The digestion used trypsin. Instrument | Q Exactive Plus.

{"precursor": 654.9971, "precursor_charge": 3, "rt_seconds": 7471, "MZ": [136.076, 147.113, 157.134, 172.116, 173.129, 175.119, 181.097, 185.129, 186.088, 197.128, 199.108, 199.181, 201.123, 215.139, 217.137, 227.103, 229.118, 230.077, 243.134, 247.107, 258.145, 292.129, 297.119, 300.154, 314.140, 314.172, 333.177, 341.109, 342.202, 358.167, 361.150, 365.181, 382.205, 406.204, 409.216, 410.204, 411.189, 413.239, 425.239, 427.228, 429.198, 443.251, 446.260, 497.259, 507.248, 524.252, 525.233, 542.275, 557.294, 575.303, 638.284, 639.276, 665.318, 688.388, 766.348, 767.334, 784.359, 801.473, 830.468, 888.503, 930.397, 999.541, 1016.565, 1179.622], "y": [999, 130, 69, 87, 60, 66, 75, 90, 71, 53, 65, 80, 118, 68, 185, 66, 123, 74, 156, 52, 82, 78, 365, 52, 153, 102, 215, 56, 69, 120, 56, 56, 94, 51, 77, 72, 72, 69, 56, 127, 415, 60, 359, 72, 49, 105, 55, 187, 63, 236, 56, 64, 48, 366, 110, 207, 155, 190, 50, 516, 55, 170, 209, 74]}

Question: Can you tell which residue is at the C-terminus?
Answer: The residue is lysine (K).

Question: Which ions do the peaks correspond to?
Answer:
* 136.076 = immonium Y
* 147.113 = y1
* 173.129 = int(SL-CO)
* 186.088 = b2
* 201.123 = int(SL)
* 215.139 = int(LE-CO)
* 229.118 = int(ID)
* 230.077 = int(DN)
* 243.134 = int(LE)
* 258.145 = y2-H2O
* 292.129 = int(QY)
* 297.119 = b3-NH3
* 300.154 = int(ELG)
* 333.177 = y3
* 409.216 = b4-H2O
* 410.204 = b4-NH3
* 413.239 = int(LELG)
* 427.228 = b4
* 429.198 = int(ELGE)
* 443.251 = int(SLLE)
* 446.260 = y4
* 524.252 = b5-H2O
* 525.233 = b5-NH3
* 557.294 = y5-H2O
* 575.303 = y5
* 638.284 = b6-H2O
* 639.276 = b6-NH3
* 688.388 = y6
* 766.348 = b7-H2O
* 767.334 = b7-NH3
* 784.359 = b7
* 801.473 = y7
* 888.503 = y8
* 930.397 = b8-NH3
* 999.541 = y9-NH3
* 1016.565 = y9
* 1179.622 = y10

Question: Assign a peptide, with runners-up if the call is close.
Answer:
#1 QGQIDNQYQSLLELGEK, confident

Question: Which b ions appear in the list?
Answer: b2, b4 and b7.

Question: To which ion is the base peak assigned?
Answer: Assignment for m/z 136.076: immonium Y, i.e. the immonium ion of tyrosine.

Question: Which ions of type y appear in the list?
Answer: y1, y3, y4, y5, y6, y7, y8, y9 and y10.